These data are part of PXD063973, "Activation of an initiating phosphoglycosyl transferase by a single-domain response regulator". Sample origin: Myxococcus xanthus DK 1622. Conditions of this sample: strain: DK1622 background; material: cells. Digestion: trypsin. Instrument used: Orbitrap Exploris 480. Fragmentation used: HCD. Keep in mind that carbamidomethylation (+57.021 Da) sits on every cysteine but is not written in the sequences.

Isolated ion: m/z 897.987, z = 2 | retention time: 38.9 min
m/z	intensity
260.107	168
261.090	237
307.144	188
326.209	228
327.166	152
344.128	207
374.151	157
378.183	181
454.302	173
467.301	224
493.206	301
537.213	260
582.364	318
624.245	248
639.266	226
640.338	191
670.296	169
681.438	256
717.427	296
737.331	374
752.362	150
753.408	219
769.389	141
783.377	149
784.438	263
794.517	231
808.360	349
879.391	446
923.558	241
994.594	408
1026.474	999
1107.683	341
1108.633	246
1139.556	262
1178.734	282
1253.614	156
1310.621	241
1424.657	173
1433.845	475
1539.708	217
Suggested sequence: EMTPSAALAEIVGAKPLP [secure, 99%]
PTMs: none
Matched intensity: 39%
Bonds covered: 11 of 17
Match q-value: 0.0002
Cleavage: one end was not made by the enzyme
Residues whose order the peaks leave open: E1-M2, P4-A6, G13-A14, P16-P18
Annotated peaks: 261.090 b2; 326.209 y3; 327.166 PSAA internal; 344.128 b3-H2O; 454.302 y4; 582.364 y6; 670.296 b7-H2O; 681.438 y7; 717.427 y15++; 783.377 b8-H2O; 794.517 y8; 923.558 y9; 994.594 y10; 1107.683 y11; 1178.734 y12; 1433.845 y15